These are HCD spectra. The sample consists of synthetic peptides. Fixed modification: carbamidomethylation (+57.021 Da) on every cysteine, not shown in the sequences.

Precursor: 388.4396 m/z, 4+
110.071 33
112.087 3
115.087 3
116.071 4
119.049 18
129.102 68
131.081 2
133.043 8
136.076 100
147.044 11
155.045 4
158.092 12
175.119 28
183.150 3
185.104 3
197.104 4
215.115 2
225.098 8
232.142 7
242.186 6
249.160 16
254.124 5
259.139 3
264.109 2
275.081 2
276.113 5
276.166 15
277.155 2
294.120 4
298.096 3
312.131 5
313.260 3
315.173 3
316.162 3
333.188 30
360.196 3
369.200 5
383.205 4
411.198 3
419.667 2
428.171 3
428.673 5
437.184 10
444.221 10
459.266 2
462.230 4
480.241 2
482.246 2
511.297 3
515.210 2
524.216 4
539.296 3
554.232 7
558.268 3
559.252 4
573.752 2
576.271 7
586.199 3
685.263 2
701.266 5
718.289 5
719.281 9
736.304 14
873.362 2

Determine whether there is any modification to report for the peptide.
The answer is no.

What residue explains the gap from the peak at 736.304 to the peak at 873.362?
Delta = 137.058; match: histidine (H) (residue mass 137.059).

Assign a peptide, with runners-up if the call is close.
YLKVSSHCNEGTR 99%

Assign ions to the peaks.
  110.071 imm H
  112.087 imm R-NH3
  133.043 imm C(cam)
  136.076 imm Y
  158.092 y1-NH3
  175.119 y1
  197.104 int(SH-CO)
  225.098 int(SH)
  242.186 int(LK)
  249.160 a2
  275.081 int(CN)
  276.166 y2
  277.155 b2
  294.120 int(SSH-H2O)
  298.096 int(HC)
  312.131 int(SSH)
  315.173 y3-H2O
  316.162 y3-NH3
  333.188 y3
  411.198 int(VSSH)
  428.673 y7-NH3^2+
  437.184 y7^2+
  444.221 y4-H2O
  462.230 y4
  515.210 y9-H2O^2+
  524.216 y9^2+
  558.268 y5-H2O
  559.252 y5-NH3
  573.752 y10^2+
  576.271 y5
  718.289 y6-H2O
  719.281 y6-NH3
  736.304 y6
  873.362 y7

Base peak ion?
Assignment for m/z 136.076: imm Y, i.e. the immonium ion of tyrosine.

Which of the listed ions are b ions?
b2.